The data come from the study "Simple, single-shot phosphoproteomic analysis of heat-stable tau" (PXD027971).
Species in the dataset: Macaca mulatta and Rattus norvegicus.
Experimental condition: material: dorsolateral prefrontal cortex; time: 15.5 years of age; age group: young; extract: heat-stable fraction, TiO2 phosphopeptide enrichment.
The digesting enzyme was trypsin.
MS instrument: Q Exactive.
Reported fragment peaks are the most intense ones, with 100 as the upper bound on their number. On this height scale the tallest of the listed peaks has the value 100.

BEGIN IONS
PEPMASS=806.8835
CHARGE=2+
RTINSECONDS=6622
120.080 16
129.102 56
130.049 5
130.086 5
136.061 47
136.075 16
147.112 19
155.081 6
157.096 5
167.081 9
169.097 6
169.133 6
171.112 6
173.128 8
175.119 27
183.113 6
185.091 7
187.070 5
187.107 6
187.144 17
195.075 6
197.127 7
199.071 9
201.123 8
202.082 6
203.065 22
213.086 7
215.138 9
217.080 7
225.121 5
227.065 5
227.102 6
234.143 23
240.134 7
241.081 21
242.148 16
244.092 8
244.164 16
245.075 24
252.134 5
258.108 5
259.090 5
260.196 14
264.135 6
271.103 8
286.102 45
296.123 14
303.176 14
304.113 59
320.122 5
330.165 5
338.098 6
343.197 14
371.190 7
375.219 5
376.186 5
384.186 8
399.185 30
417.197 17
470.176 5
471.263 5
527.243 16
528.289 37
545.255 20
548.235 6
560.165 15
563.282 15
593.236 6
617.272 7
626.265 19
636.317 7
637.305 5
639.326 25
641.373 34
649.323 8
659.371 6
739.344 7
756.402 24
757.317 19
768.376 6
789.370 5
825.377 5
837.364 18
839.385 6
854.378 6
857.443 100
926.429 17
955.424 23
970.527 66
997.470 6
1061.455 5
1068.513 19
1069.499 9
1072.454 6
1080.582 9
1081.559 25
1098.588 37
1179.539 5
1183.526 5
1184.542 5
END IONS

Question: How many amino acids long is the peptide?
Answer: 15 amino acid residues.

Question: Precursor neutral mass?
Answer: Multiplying (m/z − 1.00728) by 2 gives a neutral mass of 1611.752 Da.

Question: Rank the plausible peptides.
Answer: SDTLQITDLGVS[Phospho]GAR, probability 99%

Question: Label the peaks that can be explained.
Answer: y1 175.119, y3 303.176, y4 470.176, y6 626.265, y7 739.344, y8 854.378, y9 955.424, y10 1068.513, b2 203.065, b3 304.113, b4 417.197, b5 545.255, y5-H3PO4 471.263, y6-H3PO4 528.289, y7-H3PO4 641.373, y8-H3PO4 756.402, y9-H3PO4 857.443, y10-H3PO4 970.527, y11-H3PO4 1098.588, y11-NH3 1179.539, b3-H2O 286.102, b4-H2O 399.185, b5-H2O 527.243, internal GV-CO 129.102, internal GV 157.096, internal LG 171.112, internal TL-CO 187.144, internal TL-H2O 197.127, internal DT-H2O 199.071, internal TL 215.138, internal DT 217.080, internal LQ 242.148, internal DTL 330.165, internal TLQ 343.197

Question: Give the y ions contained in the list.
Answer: y1, y3, y4, y6, y7, y8, y9 and y10.

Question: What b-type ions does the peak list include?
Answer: b2, b3, b4 and b5.